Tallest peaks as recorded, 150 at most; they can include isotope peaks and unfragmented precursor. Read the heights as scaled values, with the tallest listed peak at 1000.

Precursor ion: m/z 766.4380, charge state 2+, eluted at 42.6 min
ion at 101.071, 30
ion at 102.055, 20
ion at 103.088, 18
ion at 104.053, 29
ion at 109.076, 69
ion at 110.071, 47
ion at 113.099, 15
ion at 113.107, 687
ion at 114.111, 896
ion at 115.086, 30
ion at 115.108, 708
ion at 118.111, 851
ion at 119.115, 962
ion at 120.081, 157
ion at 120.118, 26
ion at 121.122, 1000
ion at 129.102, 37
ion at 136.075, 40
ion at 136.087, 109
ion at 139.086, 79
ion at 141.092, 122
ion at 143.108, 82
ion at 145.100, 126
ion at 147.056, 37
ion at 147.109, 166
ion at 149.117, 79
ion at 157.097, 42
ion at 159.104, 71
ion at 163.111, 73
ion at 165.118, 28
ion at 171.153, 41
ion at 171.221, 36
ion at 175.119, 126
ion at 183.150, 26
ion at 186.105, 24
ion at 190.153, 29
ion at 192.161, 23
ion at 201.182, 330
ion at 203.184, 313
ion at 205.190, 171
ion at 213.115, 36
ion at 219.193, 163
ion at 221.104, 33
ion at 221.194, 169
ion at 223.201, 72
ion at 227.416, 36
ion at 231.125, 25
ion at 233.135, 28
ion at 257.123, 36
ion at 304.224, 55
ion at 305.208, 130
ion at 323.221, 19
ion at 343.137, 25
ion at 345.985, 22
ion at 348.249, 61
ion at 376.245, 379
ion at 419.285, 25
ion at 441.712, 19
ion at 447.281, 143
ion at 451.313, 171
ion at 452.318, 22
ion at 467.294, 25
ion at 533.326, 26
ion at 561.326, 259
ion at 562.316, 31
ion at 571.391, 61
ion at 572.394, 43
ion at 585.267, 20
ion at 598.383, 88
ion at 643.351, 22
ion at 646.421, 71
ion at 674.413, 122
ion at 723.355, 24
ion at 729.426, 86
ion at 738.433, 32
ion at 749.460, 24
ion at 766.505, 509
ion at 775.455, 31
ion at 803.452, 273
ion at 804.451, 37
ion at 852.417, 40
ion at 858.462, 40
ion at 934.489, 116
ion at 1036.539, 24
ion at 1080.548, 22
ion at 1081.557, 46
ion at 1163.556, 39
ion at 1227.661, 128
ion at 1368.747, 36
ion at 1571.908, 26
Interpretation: (+304.21)-AANLEMFK(+304.21) (0.99)
Formula: C55[13C]14H114N16[15N]2O18S | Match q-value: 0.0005 | From protein: GATA zinc finger domain containing 2B (GATAD2B, A0A8C2RE26) | Location: 148-155 | Precursor neutral mass: 1530.861 Da | Residues whose order the peaks leave open: none
Identified fragments: [(121.122, "reporter ion"), (119.115, "reporter ion"), (114.111, "reporter ion"), (118.111, "reporter ion"), (115.108, "reporter ion"), (113.107, "reporter ion"), (376.245, "b_1"), (803.452, "b_5"), (561.326, "b_3"), (451.313, "y_1"), (447.281, "b_2"), (305.208, "intact tag"), (674.413, "b_4"), (934.489, "b_6"), (598.383, "y_2"), (729.426, "y_3"), (348.249, "a_1"), (1081.557, "b_7"), (858.462, "y_4"), (804.451, "b_5 iso1"), (775.455, "a_5"), (104.053, "Imm-M"), (120.118, "reporter ion"), (533.326, "a_3"), (419.285, "a_2"), (452.318, "y_1 iso1"), (102.055, "Imm-E")]

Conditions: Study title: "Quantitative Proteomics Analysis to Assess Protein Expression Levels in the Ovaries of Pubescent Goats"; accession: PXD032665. Sample organism: Capra hircus. Conditions of this sample: strain: Anhui white goat; material: ovary; itraq mix: prepubertal and pubertal ovaries. The enzyme used for digestion was trypsin. Measurements were performed with Q Exactive HF as the instrument.